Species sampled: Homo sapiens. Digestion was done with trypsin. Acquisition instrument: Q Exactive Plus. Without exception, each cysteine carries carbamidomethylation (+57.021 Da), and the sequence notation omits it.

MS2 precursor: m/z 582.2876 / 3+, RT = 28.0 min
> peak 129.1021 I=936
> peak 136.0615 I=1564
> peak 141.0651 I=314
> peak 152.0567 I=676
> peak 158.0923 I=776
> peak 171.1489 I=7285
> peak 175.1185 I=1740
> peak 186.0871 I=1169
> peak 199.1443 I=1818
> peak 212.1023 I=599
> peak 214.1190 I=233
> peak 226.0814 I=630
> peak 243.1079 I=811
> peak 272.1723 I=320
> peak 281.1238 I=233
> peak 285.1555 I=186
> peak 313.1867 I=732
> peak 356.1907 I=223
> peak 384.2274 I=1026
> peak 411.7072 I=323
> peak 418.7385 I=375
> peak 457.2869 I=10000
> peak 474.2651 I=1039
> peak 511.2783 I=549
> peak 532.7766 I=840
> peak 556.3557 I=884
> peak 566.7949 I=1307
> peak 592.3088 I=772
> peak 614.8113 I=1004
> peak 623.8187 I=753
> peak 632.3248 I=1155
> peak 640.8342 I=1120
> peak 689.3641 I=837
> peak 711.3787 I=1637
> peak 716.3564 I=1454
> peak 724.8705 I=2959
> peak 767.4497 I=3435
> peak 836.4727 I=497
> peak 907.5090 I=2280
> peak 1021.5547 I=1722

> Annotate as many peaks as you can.
158.0923 → y1-NH3
171.1489 → a2
175.1185 → y1
186.0871 → int. NA
199.1443 → b2
212.1023 → int. PN
214.1190 → int. VN
243.1079 → int. NQ
285.1555 → int. VNA
313.1867 → b3
384.2274 → b4
418.7385 → y8-H3PO4++
457.2869 → y4
511.2783 → y10-H3PO4++
556.3557 → y5
632.3248 → y12-H3PO4++
724.8705 → y14-H3PO4++
767.4497 → y7
836.4727 → y8-H3PO4
907.5090 → y9-H3PO4
1021.5547 → y10-H3PO4

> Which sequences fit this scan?
VVNANQNAS(+79.97)PNVPGKR, almost certain

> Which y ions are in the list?
y1, y4, y5 and y7.

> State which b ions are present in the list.
b2, b3 and b4.

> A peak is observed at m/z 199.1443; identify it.
m/z 199.1443 corresponds to b2, i.e. the first 2 residues (VV), charge 1+.